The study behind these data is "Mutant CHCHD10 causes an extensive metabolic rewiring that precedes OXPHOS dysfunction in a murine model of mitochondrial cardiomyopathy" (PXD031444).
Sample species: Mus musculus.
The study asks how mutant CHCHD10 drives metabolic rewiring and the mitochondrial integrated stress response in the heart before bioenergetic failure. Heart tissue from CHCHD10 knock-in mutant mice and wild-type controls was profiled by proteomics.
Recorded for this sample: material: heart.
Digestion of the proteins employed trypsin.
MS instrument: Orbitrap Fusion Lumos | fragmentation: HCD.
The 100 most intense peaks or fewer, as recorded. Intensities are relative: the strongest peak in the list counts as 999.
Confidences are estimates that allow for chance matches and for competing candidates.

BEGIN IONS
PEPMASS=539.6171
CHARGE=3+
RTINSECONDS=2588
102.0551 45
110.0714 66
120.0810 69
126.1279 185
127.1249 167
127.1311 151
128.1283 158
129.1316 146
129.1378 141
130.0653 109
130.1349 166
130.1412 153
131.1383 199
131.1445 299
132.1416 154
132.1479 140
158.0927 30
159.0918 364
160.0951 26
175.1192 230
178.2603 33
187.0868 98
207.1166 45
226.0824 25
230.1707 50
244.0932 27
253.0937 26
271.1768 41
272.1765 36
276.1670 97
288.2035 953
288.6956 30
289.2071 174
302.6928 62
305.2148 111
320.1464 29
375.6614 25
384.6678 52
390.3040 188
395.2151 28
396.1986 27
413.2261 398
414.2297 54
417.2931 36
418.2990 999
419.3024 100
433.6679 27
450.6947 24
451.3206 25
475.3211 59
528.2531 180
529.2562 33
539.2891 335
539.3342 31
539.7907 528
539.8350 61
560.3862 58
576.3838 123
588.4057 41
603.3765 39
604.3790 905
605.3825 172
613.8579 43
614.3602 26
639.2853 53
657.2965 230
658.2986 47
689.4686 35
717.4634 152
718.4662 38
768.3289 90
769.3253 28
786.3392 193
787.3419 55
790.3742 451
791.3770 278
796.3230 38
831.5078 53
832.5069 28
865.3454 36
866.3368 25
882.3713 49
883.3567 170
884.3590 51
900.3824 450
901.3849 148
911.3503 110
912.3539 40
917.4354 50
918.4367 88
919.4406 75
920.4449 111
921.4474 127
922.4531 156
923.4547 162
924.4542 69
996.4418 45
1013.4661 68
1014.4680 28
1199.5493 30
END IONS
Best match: (+304.21)-IWINEEDHTR
Match probability: 99%
Monoisotopic mass: 1615.8279 Da | Error: +1.0 ppm | Cleavages seen: 9 of 9 | Protein match: Creatine kinase S-type, mitochondrial (Ckmt2, Q6P8J7) | Measured neutral mass: 1615.829 Da | Cleavage: one end was not made by the enzyme
Identified fragments:
- b1, 418.2990
- b2, 604.3790
- y7, 900.3824
- y3, 413.2261
- imm. W, 159.0918
- reporter ion, 131.1445
- y1, 175.1192
- y5, 657.2965
- reporter ion, 131.1383
- y6, 786.3392
- a1, 390.3040
- reporter ion, 126.1279
- y4, 528.2531
- b2 iso1, 605.3825
- y7-NH3, 883.3567
- reporter ion, 127.1249
- reporter ion, 130.1349
- reporter ion, 128.1283
- reporter ion, 132.1416
- reporter ion, 130.1412
- b3, 717.4634
- reporter ion, 127.1311
- y7 iso1, 901.3849
- reporter ion, 129.1316
- reporter ion, 129.1378
- reporter ion, 132.1479
- a2, 576.3838
- whole tag, 305.2148
- b1 iso1, 419.3024
- y2, 276.1670
- y6-H2O, 768.3289
- y8, 1013.4661
- imm. H, 110.0714
- y6 iso1, 787.3419
- y3 iso1, 414.2297
- b4, 831.5078
- y5-H2O, 639.2853
- y6-H2O(2+), 384.6678
- y7-NH3 iso1, 884.3590
- y7-H2O, 882.3713
- y5 iso1, 658.2986
- imm. E, 102.0551
- y3(2+), 207.1166
- y8-NH3, 996.4418
- b3 iso1, 718.4662
- a3, 689.4686
- y4 iso1, 529.2562
- y1-NH3, 158.0927
- y9, 1199.5493
- y5-H2O(2+), 320.1464
- y3-H2O, 395.2151
- y8 iso1, 1014.4680
- y6-H2O iso1, 769.3253
- b4 iso1, 832.5069
- int. NE, 244.0932
- y3-NH3, 396.1986
- imm. W iso1, 160.0951
- int. DH, 253.0937
- int. NE-H2O, 226.0824
- y7(2+), 450.6947